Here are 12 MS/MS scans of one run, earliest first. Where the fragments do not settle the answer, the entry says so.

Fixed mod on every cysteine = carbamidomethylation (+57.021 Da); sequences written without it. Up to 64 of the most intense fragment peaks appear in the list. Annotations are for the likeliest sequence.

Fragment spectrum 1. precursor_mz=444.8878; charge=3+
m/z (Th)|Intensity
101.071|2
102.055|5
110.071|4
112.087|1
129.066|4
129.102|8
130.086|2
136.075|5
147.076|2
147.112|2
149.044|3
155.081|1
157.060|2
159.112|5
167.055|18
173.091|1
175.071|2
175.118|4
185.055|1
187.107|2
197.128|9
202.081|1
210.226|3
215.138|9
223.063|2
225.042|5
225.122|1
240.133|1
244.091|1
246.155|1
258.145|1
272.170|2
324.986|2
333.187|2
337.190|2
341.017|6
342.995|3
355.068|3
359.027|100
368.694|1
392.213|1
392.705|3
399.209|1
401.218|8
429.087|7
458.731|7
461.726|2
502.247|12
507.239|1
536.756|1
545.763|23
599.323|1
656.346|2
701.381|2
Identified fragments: no ion series assigned
Best match: not identified

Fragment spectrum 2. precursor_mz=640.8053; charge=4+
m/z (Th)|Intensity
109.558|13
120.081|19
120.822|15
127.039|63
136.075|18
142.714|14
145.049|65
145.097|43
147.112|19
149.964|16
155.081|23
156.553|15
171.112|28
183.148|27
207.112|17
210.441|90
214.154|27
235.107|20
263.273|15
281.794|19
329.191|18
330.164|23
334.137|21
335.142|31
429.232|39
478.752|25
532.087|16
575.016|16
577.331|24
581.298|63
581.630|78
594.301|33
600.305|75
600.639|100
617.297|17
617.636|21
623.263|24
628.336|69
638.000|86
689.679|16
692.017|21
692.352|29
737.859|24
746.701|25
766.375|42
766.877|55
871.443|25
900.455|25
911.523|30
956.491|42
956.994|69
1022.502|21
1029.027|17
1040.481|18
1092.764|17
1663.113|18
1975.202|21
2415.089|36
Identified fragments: no ion series assigned
Best match: unidentified

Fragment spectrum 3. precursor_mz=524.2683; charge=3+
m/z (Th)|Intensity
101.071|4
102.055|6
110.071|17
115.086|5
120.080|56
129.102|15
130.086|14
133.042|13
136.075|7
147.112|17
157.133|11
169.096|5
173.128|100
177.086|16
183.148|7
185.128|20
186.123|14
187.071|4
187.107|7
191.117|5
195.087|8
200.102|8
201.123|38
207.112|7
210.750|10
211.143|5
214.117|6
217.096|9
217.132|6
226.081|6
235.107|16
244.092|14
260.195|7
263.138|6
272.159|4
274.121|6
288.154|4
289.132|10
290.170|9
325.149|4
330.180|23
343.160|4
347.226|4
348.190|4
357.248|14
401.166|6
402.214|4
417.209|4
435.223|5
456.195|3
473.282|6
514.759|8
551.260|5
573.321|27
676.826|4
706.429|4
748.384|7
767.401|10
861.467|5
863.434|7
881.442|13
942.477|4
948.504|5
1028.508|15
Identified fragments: 147.112 y1 +K; 260.195 y2 +L; 347.226 y3 +S; 573.321 y5 +PE; 767.401 y7 +GH; 881.442 y8 +N; 1028.508 y9 +F; 514.759 y9^2; 201.123 b2 +SL; 129.102 y1-H2O; 130.086 y1-NH3; 863.434 y8-H2O; 676.826 y12-H2O^2; 173.128 a2; 186.123 NV-CO internal; 195.087 GH internal; 214.117 NV internal; 226.081 EN-H2O internal; 244.092 EN internal; 325.149 ENV-H2O internal; 343.160 ENV internal; 456.195 FNGH internal; 102.055 E immonium; 110.071 H immonium; 120.080 F immonium
Best match: SLENVFNGHPESLK
Chance of being right: 98%
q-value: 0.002
Protein: Uncharacterized protein LOC116294985 (LOC116294985, A0A6P8I0Y9)
Residues: 1041-1054
Order not shown by the fragments: S1-L2, E3-V5, G8-H9, P10-E11

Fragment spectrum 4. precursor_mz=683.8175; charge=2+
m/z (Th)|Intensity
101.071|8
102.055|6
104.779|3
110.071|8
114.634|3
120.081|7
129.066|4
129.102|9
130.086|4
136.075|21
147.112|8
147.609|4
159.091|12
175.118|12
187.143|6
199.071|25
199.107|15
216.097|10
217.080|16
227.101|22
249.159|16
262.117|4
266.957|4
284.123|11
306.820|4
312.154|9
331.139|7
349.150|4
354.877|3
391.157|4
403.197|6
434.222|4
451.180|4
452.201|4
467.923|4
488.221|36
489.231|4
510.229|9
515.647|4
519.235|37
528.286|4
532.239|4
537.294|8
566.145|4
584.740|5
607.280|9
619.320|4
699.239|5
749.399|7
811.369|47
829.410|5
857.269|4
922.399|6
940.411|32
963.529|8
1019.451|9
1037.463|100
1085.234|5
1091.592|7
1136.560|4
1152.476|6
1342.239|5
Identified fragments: no ion series assigned
Best match: no peptide assigned

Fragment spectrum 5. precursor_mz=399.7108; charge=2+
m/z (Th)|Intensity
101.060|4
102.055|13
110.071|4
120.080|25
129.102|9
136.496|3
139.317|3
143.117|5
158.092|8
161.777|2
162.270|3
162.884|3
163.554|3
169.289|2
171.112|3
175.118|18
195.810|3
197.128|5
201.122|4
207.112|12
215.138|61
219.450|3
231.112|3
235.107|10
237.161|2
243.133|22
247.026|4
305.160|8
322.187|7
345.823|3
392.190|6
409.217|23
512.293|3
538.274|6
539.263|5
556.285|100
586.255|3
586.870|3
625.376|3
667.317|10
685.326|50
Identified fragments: no ion series assigned
Best match: not identified

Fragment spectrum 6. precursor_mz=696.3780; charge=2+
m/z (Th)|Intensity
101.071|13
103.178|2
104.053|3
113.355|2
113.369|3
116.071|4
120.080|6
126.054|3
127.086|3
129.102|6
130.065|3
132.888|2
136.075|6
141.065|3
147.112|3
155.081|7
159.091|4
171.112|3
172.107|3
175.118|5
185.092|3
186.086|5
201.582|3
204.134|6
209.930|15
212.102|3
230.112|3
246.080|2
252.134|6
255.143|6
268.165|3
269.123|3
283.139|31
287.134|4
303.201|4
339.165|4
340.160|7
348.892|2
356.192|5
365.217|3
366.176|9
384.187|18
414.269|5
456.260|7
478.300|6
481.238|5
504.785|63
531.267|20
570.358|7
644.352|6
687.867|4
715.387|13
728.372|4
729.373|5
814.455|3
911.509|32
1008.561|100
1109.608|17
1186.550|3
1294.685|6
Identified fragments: no ion series assigned
Best match: none found

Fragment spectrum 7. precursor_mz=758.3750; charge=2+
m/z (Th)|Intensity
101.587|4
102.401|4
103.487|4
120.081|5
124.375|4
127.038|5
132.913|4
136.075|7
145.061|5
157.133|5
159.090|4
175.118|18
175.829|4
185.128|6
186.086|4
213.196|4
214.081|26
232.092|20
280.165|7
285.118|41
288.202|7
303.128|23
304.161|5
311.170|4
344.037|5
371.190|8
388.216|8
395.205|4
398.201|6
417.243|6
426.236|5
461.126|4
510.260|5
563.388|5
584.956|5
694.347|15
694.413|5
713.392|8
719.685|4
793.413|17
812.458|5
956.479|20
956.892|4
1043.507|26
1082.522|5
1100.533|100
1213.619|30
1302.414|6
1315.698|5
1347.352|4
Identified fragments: no ion series assigned
Best match: unknown

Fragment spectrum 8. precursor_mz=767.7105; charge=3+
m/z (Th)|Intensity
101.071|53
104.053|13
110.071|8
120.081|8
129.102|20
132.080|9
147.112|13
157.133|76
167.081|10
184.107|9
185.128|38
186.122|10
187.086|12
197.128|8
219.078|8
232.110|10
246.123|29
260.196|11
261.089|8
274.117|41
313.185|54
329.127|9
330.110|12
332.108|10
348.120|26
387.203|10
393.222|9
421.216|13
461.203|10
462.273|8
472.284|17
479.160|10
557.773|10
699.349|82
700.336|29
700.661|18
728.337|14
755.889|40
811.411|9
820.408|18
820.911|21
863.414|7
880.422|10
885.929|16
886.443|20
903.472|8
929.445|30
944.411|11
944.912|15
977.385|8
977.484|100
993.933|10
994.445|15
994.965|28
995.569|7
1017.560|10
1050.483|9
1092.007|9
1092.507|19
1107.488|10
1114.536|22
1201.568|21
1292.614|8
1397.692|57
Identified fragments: no ion series assigned
Best match: unassigned

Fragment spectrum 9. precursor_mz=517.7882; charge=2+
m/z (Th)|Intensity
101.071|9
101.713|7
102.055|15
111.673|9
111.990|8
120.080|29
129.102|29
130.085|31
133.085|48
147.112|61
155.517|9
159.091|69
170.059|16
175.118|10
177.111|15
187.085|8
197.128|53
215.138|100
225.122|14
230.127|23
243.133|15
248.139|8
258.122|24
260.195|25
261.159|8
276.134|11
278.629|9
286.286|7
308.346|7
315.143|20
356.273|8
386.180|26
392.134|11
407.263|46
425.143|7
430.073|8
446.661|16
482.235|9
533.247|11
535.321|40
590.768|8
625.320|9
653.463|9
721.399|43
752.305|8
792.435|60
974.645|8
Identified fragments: no ion series assigned
Best match: unidentified

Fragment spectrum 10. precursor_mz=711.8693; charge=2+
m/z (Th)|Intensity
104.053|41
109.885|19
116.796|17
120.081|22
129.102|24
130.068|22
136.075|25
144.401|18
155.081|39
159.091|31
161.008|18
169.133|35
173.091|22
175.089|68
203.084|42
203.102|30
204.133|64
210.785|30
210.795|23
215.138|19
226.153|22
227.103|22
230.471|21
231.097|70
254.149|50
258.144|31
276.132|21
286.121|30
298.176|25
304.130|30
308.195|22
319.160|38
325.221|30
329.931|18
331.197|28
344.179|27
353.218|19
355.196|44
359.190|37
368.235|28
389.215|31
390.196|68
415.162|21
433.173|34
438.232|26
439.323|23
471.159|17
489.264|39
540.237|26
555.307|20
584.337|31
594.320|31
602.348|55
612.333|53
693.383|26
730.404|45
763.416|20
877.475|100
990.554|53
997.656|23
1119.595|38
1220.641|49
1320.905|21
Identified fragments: no ion series assigned
Best match: not identified

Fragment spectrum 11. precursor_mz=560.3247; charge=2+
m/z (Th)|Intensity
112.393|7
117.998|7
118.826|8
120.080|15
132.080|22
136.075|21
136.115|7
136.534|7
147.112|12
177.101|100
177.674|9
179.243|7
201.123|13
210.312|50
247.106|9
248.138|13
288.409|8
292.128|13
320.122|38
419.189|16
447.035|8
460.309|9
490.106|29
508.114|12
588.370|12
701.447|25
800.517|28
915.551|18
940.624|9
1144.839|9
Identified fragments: no ion series assigned
Best match: no reliable match

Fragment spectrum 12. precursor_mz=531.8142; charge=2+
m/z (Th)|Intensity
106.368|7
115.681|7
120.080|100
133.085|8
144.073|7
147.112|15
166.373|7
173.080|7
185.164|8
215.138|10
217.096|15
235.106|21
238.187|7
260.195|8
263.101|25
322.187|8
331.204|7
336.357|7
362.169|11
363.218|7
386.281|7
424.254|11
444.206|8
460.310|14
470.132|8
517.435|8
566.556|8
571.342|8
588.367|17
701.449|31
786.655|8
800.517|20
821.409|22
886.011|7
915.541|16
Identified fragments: no ion series assigned
Best match: unidentified

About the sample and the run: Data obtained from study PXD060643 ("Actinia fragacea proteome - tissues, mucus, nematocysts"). The sample originates from Actinia fragacea. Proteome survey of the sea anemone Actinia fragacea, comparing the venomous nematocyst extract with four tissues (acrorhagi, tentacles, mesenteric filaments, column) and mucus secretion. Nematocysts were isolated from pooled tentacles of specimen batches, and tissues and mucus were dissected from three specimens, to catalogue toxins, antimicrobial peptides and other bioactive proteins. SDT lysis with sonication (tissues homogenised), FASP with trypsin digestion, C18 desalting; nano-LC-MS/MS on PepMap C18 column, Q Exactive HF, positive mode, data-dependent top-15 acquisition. Experimental condition: extract: SDT buffer protein extract, trypsin digest. Proteins were proteolysed with trypsin. Analysis was carried out on Q Exactive HF.